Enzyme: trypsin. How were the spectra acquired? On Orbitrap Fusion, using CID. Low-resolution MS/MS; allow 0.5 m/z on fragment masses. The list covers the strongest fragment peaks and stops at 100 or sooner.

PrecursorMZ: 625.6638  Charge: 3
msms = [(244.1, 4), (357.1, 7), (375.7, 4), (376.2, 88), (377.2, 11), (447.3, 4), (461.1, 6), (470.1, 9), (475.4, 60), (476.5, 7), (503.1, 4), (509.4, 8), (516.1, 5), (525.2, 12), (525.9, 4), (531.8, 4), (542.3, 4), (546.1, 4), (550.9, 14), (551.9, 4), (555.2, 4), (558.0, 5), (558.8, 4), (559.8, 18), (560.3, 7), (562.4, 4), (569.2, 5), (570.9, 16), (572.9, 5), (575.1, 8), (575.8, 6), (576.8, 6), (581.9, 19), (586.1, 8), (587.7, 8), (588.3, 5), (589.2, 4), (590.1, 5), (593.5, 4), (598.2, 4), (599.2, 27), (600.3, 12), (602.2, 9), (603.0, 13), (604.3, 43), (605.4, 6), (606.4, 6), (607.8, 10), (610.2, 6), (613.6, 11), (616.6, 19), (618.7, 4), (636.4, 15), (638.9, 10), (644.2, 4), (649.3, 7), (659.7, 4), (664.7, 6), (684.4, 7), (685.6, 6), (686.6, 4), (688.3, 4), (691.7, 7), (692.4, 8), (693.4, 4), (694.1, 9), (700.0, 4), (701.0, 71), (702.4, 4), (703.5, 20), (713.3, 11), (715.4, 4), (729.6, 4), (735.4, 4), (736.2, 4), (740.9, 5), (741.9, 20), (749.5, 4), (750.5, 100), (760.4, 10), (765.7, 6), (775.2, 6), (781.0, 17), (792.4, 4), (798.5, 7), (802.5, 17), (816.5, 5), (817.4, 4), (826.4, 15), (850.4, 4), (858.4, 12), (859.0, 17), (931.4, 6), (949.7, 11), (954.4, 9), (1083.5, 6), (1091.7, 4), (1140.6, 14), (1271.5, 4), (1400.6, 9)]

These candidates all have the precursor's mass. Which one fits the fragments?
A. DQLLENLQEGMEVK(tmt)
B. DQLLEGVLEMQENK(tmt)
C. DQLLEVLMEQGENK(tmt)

DQLLENLQEGMEVK(tmt), listed as A.

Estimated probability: 99%
Matched peaks:
244.1 → b2
357.1 → b3
376.2 → y1
377.2 → y1 M+1
470.1 → b4
475.4 → y2
476.5 → y2 M+1
525.2 → y7++
542.3 → b9++
570.9 → b10++
581.9 → y8++
599.2 → b5
600.3 → b5 M+1
604.3 → y3
605.4 → y3 M+1
636.4 → b11++
638.9 → y9++
701.0 → b12++
703.5 → y10++
713.3 → b6
735.4 → y4
750.5 → b13++
760.4 → y11++
792.4 → y5
816.5 → y12++
826.4 → b7
954.4 → b8
1083.5 → b9
1140.6 → b10
1271.5 → b11
1400.6 → b12